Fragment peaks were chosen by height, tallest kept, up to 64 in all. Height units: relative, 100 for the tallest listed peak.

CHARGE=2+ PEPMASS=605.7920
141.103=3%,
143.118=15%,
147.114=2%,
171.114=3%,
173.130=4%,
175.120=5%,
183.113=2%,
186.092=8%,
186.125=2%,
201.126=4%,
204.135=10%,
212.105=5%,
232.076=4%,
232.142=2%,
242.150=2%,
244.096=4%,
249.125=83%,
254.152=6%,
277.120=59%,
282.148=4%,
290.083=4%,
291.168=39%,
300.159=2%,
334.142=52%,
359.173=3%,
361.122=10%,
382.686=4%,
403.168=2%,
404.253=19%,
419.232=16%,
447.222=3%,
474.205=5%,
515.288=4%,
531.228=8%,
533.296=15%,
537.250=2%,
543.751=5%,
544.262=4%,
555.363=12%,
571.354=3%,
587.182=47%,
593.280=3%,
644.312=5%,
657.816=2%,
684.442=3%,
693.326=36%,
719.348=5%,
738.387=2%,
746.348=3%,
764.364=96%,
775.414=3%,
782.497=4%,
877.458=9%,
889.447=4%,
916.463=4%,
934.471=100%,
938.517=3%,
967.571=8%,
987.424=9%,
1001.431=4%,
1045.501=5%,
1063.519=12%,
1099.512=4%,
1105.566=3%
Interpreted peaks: none
Ranked matches: unassigned

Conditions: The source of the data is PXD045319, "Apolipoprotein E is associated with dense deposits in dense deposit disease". Sample source (organism): Homo sapiens. Sample conditions: material: laser-microdissected glomeruli (FFPE kidney biopsy); clinical group: dense deposit disease. Protein digestion was performed with trypsin.